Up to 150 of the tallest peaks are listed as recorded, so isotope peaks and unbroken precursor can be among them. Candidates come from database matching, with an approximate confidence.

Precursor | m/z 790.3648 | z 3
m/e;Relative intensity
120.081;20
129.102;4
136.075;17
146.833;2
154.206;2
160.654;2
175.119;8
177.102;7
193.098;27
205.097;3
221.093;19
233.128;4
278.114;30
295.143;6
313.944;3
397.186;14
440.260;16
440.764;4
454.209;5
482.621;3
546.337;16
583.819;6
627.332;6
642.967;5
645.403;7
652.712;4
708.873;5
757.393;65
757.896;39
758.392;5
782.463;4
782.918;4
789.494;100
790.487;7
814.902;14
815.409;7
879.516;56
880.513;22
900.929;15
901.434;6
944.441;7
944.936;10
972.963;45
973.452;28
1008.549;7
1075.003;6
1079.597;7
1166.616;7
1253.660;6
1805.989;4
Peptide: GYGFGSGDDPYSSAEPHVSGVKR
Probability correct: 99%
Also possible: none found
Modifications: none
Calculated mass: 2368.0720 Da
Mass error: +0.2 ppm
Explained intensity: 72%
Cleavages seen: 17 of 22
From protein: Transcription intermediary factor 1-beta (TRIM28, Q13263)
Location: 448-470
Species: Homo sapiens
Assigned peaks:
- y(1), 175.119
- y(5), 546.337
- y(6), 645.403
- y(7), 782.463
- y(8), 879.516
- y(8)²⁺, 440.260
- y(9), 1008.549
- y(10), 1079.597
- y(11), 1166.616
- y(11)²⁺, 583.819
- y(12), 1253.660
- y(12)²⁺, 627.332
- y(13)²⁺, 708.873
- y(14)²⁺, 757.393
- y(15)²⁺, 814.902
- y(17)²⁺, 900.929
- y(18)²⁺, 944.441
- y(19)²⁺, 972.963
- y(21)²⁺, 1075.003
- b(2), 221.093
- b(3), 278.114
- a(2), 193.098
- GF-CO internal, 177.102
- GF internal, 205.097
- F immonium, 120.081
- Y immonium, 136.075
- y(8)²⁺ M+1, 440.764
- y(14)²⁺ M+1, 757.896
- y(14)²⁺ M+2, 758.392
- y(15)²⁺ M+1, 815.409
- y(8) M+1, 880.513
- y(17)²⁺ M+1, 901.434
- y(18)²⁺ M+1, 944.936

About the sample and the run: Organism: Homo sapiens. The data were collected using HCD fragmentation.